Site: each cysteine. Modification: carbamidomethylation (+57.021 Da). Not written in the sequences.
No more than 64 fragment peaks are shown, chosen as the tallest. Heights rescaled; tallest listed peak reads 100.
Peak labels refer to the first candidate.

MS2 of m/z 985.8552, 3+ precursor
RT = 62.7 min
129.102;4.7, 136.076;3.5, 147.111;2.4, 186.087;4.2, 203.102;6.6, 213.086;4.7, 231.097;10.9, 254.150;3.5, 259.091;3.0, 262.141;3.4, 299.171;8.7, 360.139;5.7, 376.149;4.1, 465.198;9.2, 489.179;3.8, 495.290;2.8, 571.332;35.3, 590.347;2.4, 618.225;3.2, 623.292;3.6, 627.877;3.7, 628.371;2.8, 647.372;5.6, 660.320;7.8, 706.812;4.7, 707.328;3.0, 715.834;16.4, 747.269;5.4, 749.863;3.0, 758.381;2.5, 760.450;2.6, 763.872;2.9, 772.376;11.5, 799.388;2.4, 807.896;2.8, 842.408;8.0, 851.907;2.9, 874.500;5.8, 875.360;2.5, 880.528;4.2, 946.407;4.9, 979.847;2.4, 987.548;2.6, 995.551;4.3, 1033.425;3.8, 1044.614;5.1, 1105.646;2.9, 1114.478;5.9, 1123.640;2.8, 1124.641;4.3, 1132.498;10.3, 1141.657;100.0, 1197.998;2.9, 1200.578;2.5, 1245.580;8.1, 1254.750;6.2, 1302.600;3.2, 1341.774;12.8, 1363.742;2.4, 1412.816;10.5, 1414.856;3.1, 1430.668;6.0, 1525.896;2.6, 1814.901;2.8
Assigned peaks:
| m/z | ion |
|---|---|
| 147.111 | y1 |
| 262.141 | y2 |
| 590.347 | y5 |
| 647.372 | y6 |
| 760.450 | y7 |
| 874.500 | y8 |
| 1044.614 | y10 |
| 1141.657 | y11 |
| 571.332 | y11++ |
| 1254.750 | y12 |
| 627.877 | y12++ |
| 1341.774 | y13 |
| 1412.816 | y14 |
| 1525.896 | y15 |
| 231.097 | b2 |
| 360.139 | b3 |
| 489.179 | b4 |
| 618.225 | b5 |
| 747.269 | b6 |
| 875.360 | b7 |
| 946.407 | b8 |
| 1033.425 | b9 |
| 1132.498 | b10 |
| 1245.580 | b11 |
| 623.292 | b11++ |
| 1302.600 | b12 |
| 1430.668 | b13 |
| 715.834 | b13++ |
| 772.376 | b14++ |
| 807.896 | b15++ |
| 1814.901 | b17 |
| 129.102 | y1-H2O |
| 1123.640 | y11-H2O |
| 1124.641 | y11-NH3 |
| 213.086 | b2-H2O |
| 465.198 | b8-NH3++ |
| 1114.478 | b10-H2O |
| 707.328 | b13-NH3++ |
| 763.872 | b14-NH3++ |
| 799.388 | b15-NH3++ |
| 842.408 | b16-H2O++ |
| 203.102 | a2 |
| 979.847 | parent-H2O+++ |
| 186.087 | GQ internal |
| 259.091 | EE internal |
| 299.171 | LGQ internal |
| 495.290 | PGLNL internal |
Candidate sequences: {"TEEEEEKASVLGQLASLPGLNLGSLKDK": "99%"}
Modified residues: none; Theoretical neutral mass: 2954.5448 Da; Precursor mass error: -0.4 ppm; Matched intensity: 86%; Backbone bonds with an ion: 23 of 27; Protein: Complexin-3 (CPLX3, Q8WVH0); Position in protein: 113-140; Organism: Homo sapiens; Measured neutral mass: 2954.544 Da

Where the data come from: Species of origin: Homo sapiens. For these spectra the fragmentation method was HCD.